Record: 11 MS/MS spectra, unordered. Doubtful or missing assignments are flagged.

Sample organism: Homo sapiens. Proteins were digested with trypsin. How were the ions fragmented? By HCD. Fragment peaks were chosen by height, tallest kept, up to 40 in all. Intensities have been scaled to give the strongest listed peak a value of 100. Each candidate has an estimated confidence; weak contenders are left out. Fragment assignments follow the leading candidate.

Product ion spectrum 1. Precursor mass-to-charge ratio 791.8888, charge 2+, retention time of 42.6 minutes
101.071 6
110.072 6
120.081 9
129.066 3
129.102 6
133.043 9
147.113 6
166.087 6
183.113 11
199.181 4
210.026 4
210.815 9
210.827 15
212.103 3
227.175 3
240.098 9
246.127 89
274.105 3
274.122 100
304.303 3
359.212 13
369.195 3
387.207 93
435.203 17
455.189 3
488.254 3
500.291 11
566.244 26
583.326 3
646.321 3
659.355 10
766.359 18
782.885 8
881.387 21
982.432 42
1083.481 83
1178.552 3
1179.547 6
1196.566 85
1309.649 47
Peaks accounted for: 147.113 y1 +K, 435.203 y3 +C(+57.02)Q, 566.244 y4 +M, 766.359 y6 +SI, 881.387 y7 +D, 982.432 y8 +T, 1083.481 y9 +T, 1196.566 y10 +L, 1309.649 y11 +I, 274.122 b2 +C(+57.02)L, 387.207 b3 +I, 500.291 b4 +L, 129.102 y1-18, 1178.552 y10-18, 1179.547 y10-17, 646.321 y11-18^2+, 369.195 b3-18, 583.326 b5-18, 133.043 a1, 246.127 a2, 359.212 a3, 782.885 precursor-18^2+, 199.181 internal LI-28, 227.175 internal LI, 101.071 immonium Q
Top candidate: C(+57.02)LILTTDSIMC(+57.02)QK (confident, 99%)

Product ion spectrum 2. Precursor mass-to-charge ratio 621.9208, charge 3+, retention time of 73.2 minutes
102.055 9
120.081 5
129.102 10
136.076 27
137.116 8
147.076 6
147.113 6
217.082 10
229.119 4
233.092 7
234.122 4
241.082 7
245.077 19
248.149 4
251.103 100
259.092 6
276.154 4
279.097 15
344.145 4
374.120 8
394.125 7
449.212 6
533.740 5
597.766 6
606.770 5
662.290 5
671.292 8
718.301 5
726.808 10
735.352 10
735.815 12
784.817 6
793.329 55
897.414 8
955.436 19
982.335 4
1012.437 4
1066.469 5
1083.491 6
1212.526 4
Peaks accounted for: 147.113 y1 +K, 276.154 y2 +E, 735.352 y6, 955.436 y8 +GY, 1083.491 y9 +Q, 1212.526 y10 +E, 606.770 y10^2+, 671.292 y11^2+ +E, 735.815 y12^2+ +E, 793.329 y13^2+ +D, 279.097 b2 +DY, 394.125 b3 +D, 129.102 y1-18, 1066.469 y9-17, 533.740 y9-17^2+, 597.766 y10-18^2+, 662.290 y11-18^2+, 726.808 y12-18^2+, 784.817 y13-17^2+, 251.103 a2, 217.082 internal SE, 241.082 internal EE-18, 245.077 internal DE, 259.092 internal EE, 374.120 internal DEE, 102.055 immonium E, 136.076 immonium Y
Top candidate: DYDEEEQGYDSEKEK (confident, 99%)

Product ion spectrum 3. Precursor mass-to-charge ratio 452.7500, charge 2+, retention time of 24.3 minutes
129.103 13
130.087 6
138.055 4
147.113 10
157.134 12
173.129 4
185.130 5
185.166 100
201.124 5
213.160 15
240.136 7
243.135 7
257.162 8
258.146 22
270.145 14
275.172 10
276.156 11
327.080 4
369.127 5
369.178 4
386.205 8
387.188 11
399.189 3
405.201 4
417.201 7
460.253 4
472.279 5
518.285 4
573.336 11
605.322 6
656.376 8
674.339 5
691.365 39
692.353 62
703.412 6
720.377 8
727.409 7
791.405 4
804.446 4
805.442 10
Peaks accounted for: 147.113 y1 +K, 276.156 y2 +Q(+0.98), 405.201 y3 +E, 518.285 y4 +I, 605.322 y5 +S, 692.353 y6 +S, 805.442 y7 +I, 213.160 b2 +VI, 129.103 y1-18, 130.087 y1-17, 258.146 y2-18, 387.188 y3-18, 674.339 y6-18, 185.166 a2, 173.129 internal IS-28, 201.124 internal IS, 243.135 internal IE, 417.201 internal SSIE
Top candidate: VISSIEQ(+0.98)K (likely, 65%) / VLSSIEQ(+0.98)K (unlikely, 25%)

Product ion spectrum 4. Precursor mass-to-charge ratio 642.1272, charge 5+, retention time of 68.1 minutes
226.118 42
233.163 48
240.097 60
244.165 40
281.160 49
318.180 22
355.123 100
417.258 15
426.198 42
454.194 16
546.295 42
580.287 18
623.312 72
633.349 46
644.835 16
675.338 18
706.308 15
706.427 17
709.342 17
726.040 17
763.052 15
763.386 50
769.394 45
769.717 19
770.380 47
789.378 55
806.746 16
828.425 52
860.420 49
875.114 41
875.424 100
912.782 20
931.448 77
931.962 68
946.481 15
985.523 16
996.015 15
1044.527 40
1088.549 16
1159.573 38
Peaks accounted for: 417.258 y3 +NRK, 546.295 y4 +E, 675.338 y5 +E, 789.378 y6 +N, 860.420 y7 +A, 931.448 y8 +A, 1044.527 y9 +I, 1159.573 y10 +D, 580.287 y10^2+, 875.424 y15^2+, 931.962 y16^2+ +I, 996.015 y17^2+ +K, 1088.549 y19^2+ +AN, 726.040 y19^3+, 806.746 y21^3+ +LE, 240.097 b2-17, 355.123 b3-17, 454.194 b4-17, 623.312 b6-18, 770.380 b7-18, 318.180 internal LGF
Top candidate: QQDVLGFLEANKIGFEEKDIAANEENRK via the M+1 peak (probable, 90%)

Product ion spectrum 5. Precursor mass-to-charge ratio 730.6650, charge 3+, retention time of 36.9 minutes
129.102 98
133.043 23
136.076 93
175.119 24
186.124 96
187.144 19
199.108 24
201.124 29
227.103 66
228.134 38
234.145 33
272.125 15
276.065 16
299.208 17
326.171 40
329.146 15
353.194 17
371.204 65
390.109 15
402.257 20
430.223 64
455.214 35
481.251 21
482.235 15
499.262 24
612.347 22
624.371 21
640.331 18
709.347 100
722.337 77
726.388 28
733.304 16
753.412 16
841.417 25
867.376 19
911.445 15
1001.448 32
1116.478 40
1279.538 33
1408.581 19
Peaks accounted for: 234.145 y2 +SK, 371.204 y3 +H, 499.262 y4 +Q, 612.347 y5 +L, 726.388 y6 +N, 841.417 y7 +D, 1001.448 y8 +C(+57.02), 1116.478 y9 +D, 1279.538 y10 +Y, 1408.581 y11 +E, 867.376 y14^2+ +PEV, 272.125 b2 +(+43.01)-DI, 329.146 b3 +G, 911.445 b8, 129.102 y1-18, 353.194 y3-18, 481.251 y4-18, 482.235 y4-17, 299.208 internal IGK, 326.171 internal PEV, 390.109 internal C(+57.02)DN, 455.214 internal PEVE, 733.304 internal PEVEYD, 133.043 immonium C(cam), 136.076 immonium Y
Top candidate: (+43.01)-DIGKPEVEYDC(+57.02)DNLQHSK (confident, 99%)

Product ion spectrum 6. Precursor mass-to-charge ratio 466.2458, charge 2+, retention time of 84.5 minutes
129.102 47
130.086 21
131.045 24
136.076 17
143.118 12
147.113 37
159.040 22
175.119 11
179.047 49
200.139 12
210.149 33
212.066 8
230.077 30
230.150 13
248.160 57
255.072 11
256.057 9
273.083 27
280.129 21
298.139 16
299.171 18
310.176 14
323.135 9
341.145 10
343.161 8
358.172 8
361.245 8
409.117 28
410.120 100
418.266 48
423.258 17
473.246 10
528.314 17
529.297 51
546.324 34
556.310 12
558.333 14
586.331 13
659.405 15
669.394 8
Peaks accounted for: 147.113 y1 +K, 248.160 y2 +T, 361.245 y3 +I, 418.266 y4 +G, 546.324 y5 +Q, 659.405 y6 +I, 159.040 b1 +(+43.01)-D, 273.083 b2 +N, 129.102 y1-18, 130.086 y1-17, 230.150 y2-18, 528.314 y5-18, 529.297 y5-17, 255.072 b2-18, 256.057 b2-17, 131.045 a1, 358.172 a3, 299.171 internal IQG
Top candidate: (+43.01)-DNIQGITK (confident, 99%)

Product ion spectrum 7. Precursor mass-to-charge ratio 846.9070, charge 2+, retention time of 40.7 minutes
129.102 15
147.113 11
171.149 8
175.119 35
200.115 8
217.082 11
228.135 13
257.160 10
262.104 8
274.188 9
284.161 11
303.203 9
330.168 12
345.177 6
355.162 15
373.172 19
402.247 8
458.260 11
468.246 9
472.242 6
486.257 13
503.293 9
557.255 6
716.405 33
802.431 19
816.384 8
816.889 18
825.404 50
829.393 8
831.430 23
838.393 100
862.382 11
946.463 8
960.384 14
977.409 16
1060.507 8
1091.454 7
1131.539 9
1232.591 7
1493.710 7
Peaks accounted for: 175.119 y1 +R, 274.188 y2 +V, 402.247 y3 +Q, 503.293 y4 +T, 716.405 y6 +NV, 831.430 y7 +D, 946.463 y8 +D, 1060.507 y9 +N, 1131.539 y10 +A, 1232.591 y11 +T, 1493.710 y13 +FN, 200.115 b1 +(+43.01)-R, 862.382 b7, 977.409 b8 +D, 1091.454 b9 +N, 257.160 y2-17, 960.384 b8-17, 838.393 precursor-17^2+, 228.135 internal QV
Top candidate: (+43.01)-RFNTANDDNVTQVR (confident, 99%)

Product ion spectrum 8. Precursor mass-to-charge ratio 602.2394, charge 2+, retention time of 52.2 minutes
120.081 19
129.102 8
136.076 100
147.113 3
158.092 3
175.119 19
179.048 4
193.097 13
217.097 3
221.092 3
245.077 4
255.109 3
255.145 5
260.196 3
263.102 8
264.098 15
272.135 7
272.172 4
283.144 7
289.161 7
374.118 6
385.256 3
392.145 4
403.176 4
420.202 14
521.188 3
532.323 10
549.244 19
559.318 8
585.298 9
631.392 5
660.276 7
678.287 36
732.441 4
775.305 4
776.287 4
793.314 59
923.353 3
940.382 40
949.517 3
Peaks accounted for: 175.119 y1 +R, 289.161 y2 +N, 420.202 y3 +M, 549.244 y4 +E, 678.287 y5 +E, 793.314 y6 +D, 940.382 y7 +F, 264.098 b2 +(+43.01)-GY, 158.092 y1-17, 272.135 y2-17, 403.176 y3-17, 660.276 y5-18, 775.305 y6-18, 776.287 y6-17, 923.353 y7-17, 245.077 internal DE, 263.102 internal FD, 374.118 internal DEE, 392.145 internal FDE, 521.188 internal FDEE, 120.081 immonium F, 136.076 immonium Y
Top candidate: (+43.01)-GYFDEEMNR (confident, 99%)

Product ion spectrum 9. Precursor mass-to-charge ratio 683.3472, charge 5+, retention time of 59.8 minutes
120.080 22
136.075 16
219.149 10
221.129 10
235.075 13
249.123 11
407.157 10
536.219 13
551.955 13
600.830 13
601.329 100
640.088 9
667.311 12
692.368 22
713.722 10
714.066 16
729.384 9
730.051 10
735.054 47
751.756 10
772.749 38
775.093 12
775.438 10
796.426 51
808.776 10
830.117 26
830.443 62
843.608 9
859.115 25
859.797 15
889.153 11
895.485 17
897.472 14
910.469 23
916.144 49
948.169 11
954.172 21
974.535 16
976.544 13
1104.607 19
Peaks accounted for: 692.368 y16^3+, 735.054 y17^3+ +Q, 772.749 y18^3+ +I, 796.426 y19^3+ +A, 830.117 y20^3+ +T, 859.115 y21^3+ +S, 916.144 y23^3+ +GN, 407.157 b4, 667.311 b6 +FI, 536.219 b5-18, 120.080 immonium F
Top candidate: MSSTFIGNSTAIQELFKRISEQFTAM(+15.99)FRR (likely, 80%) / M(+15.99)SSTFIGNSTAIQELFKRISEQFTAMFRR (unlikely, 5%)

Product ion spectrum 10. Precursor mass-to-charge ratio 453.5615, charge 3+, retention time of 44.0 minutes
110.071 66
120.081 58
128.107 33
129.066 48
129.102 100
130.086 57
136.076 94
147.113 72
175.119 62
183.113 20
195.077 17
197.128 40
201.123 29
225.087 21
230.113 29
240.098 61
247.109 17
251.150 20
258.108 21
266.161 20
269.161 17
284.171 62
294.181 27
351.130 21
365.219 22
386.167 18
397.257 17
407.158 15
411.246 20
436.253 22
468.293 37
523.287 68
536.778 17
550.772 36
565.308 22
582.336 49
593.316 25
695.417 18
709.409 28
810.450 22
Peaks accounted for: 147.113 y1 +K, 284.171 y2 +H, 397.257 y3 +L, 468.293 y4 +A, 582.336 y5 +N, 695.417 y6 +L, 810.450 y7 +D, 258.108 b2 +(+42.01)-SQ, 386.167 b3 +Q, 129.102 y1-18, 130.086 y1-17, 266.161 y2-18, 565.308 y5-17, 240.098 b2-18, 230.113 a2, 251.150 internal LH, 407.158 internal QYD, 110.071 immonium H, 136.076 immonium Y
Top candidate: (+42.01)-SQQYDLNALHK (confident, 99%)

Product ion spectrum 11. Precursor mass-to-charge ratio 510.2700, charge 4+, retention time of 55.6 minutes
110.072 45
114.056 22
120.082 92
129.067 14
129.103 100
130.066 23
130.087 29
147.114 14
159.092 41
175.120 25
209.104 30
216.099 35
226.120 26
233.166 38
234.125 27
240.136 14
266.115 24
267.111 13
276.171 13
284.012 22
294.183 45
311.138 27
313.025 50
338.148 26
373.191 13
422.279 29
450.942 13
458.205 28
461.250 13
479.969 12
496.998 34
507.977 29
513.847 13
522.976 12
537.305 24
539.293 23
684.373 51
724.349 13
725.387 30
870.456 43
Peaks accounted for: 147.114 y1 +K, 294.183 y2 +F, 422.279 y3 +K, 537.305 y4 +D, 684.373 y5 +F, 870.456 y6 +W, 216.099 b2 +(+43.01)-AT, 129.103 y1-18, 130.087 y1-17, 276.171 y2-18, 338.148 internal AHE, 110.072 immonium H, 120.082 immonium F, 159.092 immonium W
Top candidate: (+43.01)-ATNFLAHEKIWFDKFK (probable, 90%)